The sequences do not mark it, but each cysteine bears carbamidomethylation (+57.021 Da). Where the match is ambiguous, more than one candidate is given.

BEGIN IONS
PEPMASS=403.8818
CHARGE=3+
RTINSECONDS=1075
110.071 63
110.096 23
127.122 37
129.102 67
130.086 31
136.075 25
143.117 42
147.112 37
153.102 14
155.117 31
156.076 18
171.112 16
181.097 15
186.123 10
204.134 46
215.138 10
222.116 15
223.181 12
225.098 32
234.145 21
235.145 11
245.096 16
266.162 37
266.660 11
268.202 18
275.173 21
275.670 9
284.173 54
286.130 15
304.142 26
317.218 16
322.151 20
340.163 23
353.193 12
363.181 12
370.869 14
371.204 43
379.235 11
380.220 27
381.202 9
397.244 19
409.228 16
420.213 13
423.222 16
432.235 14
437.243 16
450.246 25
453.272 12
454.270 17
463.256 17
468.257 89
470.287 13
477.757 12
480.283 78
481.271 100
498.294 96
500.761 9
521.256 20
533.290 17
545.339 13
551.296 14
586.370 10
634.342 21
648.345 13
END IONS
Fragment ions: y1 +K = 147.112 | y2 +H = 284.173 | y3 +S = 371.204 | y4 +P = 468.257 | b1 +[+26.0157]-K = 155.117 | b2 +L = 268.202 | b3 +E = 397.244 | b4 +T = 498.294 | b7++ +PM[+15.9949]P = 420.213 | y1-H2O = 129.102 | y1-NH3 = 130.086 | y2-H2O = 266.162 | y3-H2O = 353.193 | y4-H2O = 450.246 | y5-CH4SO = 551.296 | y6-CH4SO = 648.345 | b3-H2O = 379.235 | b3-NH3 = 380.220 | b4-H2O = 480.283 | b4-NH3 = 481.271 | b6-NH3++ = 363.181 | a1 = 127.122 | int SH = 225.098 | int PM[+15.9949] = 245.096 | int PSH-H2O = 304.142 | int PSH = 322.151 | imm H = 110.071
Plausible peptides: {"[+26.0157]-KLETPM[+15.9949]PSHK": "probable"}
Matched intensity: 62%; Cleavages seen: 8 of 9; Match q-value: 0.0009; Protein match: Acetate kinase (ackA, Q8RED7); Residues: 53-62; Observed mass: 1208.624 Da; Stretches of unproven order: P5-M6

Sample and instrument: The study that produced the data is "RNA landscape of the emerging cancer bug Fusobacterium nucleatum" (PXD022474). Taxon: Fusobacterium nucleatum subsp. nucleatum ATCC 23726. Proteins alkylated, acetone precipitated and trypsin digested; peptides desalted and analysed by nano LC-MS/MS on an Orbitrap Fusion with PicoView ion source. Digested with trypsin. Setup: Orbitrap Fusion, HCD.